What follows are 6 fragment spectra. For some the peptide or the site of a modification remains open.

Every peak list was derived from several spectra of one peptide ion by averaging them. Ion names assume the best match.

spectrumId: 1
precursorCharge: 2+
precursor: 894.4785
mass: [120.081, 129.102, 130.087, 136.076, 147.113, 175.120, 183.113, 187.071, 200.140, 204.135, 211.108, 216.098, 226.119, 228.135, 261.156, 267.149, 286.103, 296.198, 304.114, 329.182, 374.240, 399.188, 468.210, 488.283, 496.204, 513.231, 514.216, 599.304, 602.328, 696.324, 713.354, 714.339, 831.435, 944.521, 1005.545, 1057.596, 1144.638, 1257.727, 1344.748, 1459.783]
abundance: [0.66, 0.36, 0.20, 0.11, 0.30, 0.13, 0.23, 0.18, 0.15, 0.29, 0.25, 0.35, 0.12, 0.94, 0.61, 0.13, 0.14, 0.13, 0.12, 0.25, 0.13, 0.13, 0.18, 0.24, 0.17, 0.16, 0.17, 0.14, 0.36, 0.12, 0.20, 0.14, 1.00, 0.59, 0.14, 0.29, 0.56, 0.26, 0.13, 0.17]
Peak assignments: y1 +K at 147.113, y2 +N at 261.156, y3 +I at 374.240, y4 +N at 488.283, y5 +N at 602.328, y7 +TQ at 831.435, y8 +I at 944.521, y9 +L at 1057.596, y10 +S at 1144.638, y11 +L at 1257.727, y12 +S at 1344.748, y13 +N(+0.98) at 1459.783, b2 +IN at 228.135, b3 +T at 329.182, y1-18 at 129.102, y1-17 at 130.087, b2-17 at 211.108, b5-18 at 513.231, b5-17 at 514.216, b7-18 at 713.354, b7-17 at 714.339, a2 at 200.140, internal-NT at 216.098, internal-TN(+0.98)S-18 at 286.103, internal-TN(+0.98)S at 304.114
Candidate: INTN(+0.98)SLSLITQNNINK (high)
Share of listed intensity explained: 74%
Protein match: Flagellin (fliC, P04949)
Residues: 5-20
Protein's organism: Escherichia coli
Order taken from the database: I1-N2, T10-Q11

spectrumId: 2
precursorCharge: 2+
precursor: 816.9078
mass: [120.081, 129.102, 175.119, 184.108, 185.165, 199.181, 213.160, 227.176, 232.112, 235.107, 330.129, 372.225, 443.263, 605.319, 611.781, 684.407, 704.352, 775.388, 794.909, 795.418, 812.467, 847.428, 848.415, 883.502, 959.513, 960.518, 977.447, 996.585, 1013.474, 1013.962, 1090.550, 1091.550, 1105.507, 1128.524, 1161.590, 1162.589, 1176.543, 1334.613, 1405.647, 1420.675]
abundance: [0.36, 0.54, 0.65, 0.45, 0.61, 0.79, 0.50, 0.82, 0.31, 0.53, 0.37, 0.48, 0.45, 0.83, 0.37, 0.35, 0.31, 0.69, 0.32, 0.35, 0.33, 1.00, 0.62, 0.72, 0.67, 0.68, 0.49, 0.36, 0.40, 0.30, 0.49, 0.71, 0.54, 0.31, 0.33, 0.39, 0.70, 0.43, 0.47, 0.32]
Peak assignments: y1 +R at 175.119, y8 at 847.428, y9 +I at 960.518, y10 +M at 1091.550, y11 +A at 1162.589, y13 +EE at 1420.675, b2 +IV at 213.160, a2 at 185.165, internal-EEA at 330.129
Candidate: IVEEAMIAAN(+0.98)IC(+57.02)AAR (fairly high)
Share of listed intensity explained: 26%
Protein match: Exoribonuclease 2 (rnb, P30850)
Residues: 388-402
Protein's organism: Escherichia coli
Order taken from the database: I1-V2, A8-A14

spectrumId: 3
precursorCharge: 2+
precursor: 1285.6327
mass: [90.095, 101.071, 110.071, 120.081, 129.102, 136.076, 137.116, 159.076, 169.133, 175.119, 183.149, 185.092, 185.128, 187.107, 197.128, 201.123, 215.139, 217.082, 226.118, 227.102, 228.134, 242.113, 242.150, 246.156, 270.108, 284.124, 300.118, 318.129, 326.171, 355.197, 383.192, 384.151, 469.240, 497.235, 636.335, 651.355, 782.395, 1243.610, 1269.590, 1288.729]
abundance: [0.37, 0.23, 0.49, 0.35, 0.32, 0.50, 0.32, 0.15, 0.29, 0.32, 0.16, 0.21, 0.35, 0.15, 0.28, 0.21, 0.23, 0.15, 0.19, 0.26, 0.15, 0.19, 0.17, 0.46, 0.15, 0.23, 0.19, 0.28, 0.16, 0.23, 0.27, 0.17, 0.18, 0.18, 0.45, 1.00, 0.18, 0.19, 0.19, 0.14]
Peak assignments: y1 +R at 175.119, y2 +A at 246.156, b2 +IA at 185.128, imm Q at 101.071
Candidate: IADELEAQSEIILN(+0.98)ANAQDVADAR (very low); alternatively IADELEAQSEIILNAN(+0.98)AQDVADAR (very low)
The fragments leave the site open.

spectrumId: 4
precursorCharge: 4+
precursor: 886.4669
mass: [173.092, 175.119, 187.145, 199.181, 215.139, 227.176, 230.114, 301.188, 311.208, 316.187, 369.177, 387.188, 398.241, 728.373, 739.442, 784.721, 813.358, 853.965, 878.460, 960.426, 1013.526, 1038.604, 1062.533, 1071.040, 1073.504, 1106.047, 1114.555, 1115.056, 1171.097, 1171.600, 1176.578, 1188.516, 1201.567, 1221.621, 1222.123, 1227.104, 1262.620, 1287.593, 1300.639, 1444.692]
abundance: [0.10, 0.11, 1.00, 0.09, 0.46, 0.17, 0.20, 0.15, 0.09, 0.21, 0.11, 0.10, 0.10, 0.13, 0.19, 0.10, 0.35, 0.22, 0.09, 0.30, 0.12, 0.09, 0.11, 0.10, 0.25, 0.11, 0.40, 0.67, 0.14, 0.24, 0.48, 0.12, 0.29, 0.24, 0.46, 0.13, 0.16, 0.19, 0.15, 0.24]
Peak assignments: y1 +R at 175.119, y9 at 1038.604, y16^2+ at 853.965, y20^2+ at 1062.533, y22^2+ +PM at 1176.578, y22^3+ at 784.721, y23^2+ +T at 1227.104, y24^2+ +A at 1262.620, b2 +IL at 227.176, a2 at 199.181, internal-LVNA at 398.241
Candidate: ILVNAVAPGAIATPMNGMDGGDVKPDAEPSIPLRR (fairly high)
Share of listed intensity explained: 20%
Order taken from the database: V3-I11, P14-M15, N16-D19, G20-D26, A27-R34

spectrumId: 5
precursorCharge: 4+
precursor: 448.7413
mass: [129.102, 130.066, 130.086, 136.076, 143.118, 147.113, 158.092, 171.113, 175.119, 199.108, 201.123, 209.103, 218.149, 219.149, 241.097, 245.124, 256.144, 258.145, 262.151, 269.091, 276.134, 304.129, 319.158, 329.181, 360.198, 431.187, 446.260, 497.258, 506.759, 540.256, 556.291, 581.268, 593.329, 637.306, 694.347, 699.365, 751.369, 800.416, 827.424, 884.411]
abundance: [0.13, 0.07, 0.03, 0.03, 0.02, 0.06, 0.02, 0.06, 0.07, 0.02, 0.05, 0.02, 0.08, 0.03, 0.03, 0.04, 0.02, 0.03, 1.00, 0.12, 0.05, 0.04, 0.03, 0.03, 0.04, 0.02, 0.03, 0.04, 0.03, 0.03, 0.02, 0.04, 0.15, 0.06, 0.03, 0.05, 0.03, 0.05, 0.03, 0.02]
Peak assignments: y1 +R at 175.119, y4 +AGG at 360.198, y5 +H at 497.258, y8 +C(+57.02)QV at 884.411, y9^2+ +K at 506.759, y10^2+ +V at 556.291, b2 +IG at 171.113, y1-17 at 158.092, b9-17^2+ at 446.260, b16-18^2+ at 800.416, a2 at 143.118
Candidate: IGAGPWVVKC(+57.02)QVHAGGR (fairly high)
Share of listed intensity explained: 15%
Protein match: Succinate--CoA ligase [ADP-forming] subunit beta (sucC, P0A836)
Residues: 38-54
Protein's organism: Escherichia coli
Order taken from the database: I1-G2, A3-V7, C10-V12, A14-G16

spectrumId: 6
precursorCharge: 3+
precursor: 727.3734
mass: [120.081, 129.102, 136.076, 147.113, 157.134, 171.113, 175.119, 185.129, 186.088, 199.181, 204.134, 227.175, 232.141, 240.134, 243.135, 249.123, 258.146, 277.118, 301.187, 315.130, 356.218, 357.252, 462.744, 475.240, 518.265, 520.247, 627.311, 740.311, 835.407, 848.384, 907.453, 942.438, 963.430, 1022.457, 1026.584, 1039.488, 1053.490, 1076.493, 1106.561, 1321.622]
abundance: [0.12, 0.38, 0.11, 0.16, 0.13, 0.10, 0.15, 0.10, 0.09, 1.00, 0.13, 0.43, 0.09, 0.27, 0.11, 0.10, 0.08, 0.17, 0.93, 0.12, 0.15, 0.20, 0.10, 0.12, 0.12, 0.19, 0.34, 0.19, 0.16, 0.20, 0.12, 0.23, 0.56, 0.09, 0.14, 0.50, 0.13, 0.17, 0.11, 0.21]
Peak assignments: y1 +K at 147.113, y2 +G at 204.134, y3 +P at 301.187, y6 +PND at 627.311, y9 +PSM at 942.438, y10 +P at 1039.488, y10^2+ at 520.247, y13 +PAN at 1321.622, b2 +II at 227.175, b3 +E at 356.218, y1-18 at 129.102, y10-17 at 1022.457, a2 at 199.181, internal-AN at 186.088, internal-EK-18 at 240.134, internal-IE at 243.135, internal-EF-28 at 249.123, internal-EK at 258.146, internal-EF at 277.118, imm F at 120.081
Candidate: IIEFVEKPANPPSMPNDPGK (fairly high)
Share of listed intensity explained: 65%
Order taken from the database: F4-K7, P8-N10, P12-M14, P15-D17

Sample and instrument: The sample is from Escherichia coli. Acquired with HCD fragmentation.